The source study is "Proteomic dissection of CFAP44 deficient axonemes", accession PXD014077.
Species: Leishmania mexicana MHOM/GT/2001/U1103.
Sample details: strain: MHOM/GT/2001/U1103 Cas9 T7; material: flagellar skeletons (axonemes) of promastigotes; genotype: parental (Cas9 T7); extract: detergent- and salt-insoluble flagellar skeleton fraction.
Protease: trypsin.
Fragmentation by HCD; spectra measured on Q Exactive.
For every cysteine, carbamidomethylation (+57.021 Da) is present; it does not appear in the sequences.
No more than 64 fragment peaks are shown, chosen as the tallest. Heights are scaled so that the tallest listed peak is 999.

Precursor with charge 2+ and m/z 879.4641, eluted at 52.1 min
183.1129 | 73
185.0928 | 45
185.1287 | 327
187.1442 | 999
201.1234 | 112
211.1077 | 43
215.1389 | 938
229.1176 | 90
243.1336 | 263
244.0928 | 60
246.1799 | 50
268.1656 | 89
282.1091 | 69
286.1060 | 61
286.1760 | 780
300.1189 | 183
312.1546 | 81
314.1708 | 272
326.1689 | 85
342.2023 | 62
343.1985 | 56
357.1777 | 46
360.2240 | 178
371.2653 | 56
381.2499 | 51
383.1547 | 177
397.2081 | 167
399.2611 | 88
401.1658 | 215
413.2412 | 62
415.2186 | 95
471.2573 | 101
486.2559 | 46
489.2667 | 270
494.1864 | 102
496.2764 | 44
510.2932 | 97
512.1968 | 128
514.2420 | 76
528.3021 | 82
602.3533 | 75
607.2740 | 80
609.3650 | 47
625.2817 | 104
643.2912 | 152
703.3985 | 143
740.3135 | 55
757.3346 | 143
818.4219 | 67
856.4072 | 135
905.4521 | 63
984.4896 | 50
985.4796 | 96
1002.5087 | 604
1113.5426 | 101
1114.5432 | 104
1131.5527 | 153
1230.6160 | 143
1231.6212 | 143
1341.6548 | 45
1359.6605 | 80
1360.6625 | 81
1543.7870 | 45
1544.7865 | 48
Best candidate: TIALEVEPSDTIENVK
Confidence: near certain
Chemical formula: C76H128N18O29; Monoisotopic mass: 1756.9095 Da; Error: +2.4 ppm; Matched intensity: 84%; Backbone bonds with an ion: 13 of 15; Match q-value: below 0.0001
Explained peaks: 185.0928 internal PS | 185.1287 internal IA | 187.1442 a2 | 201.1234 internal EV-CO | 211.1077 internal EV-H2O | 215.1389 b2 | 229.1176 internal EV | 243.1336 internal LE | 244.0928 internal EN | 246.1799 y2 | 268.1656 b3-H2O | 282.1091 internal PSD-H2O | 286.1760 b3 | 300.1189 internal PSD | 314.1708 internal ALE | 326.1689 internal VEP | 342.2023 internal LEV | 343.1985 y3-NH3 | 357.1777 internal IEN | 360.2240 y3 | 371.2653 a4 | 381.2499 b4-H2O | 399.2611 b4 | 401.1658 internal PSDT | 413.2412 internal ALEV | 471.2573 y4-H2O | 489.2667 y4 | 510.2932 b5-H2O | 528.3021 b5 | 602.3533 y5 | 609.3650 b6-H2O | 643.2912 internal PSDTIE | 703.3985 y6 | 818.4219 y7 | 905.4521 y8 | 984.4896 y9-H2O | 985.4796 y9-NH3 | 1002.5087 y9 | 1113.5426 y10-H2O | 1114.5432 y10-H2O iso1 | 1131.5527 y10 | 1230.6160 y11 | 1231.6212 y11 iso1 | 1341.6548 y12-H2O | 1359.6605 y12 | 1360.6625 y12 iso1 | 1543.7870 y14 | 1544.7865 y14 iso1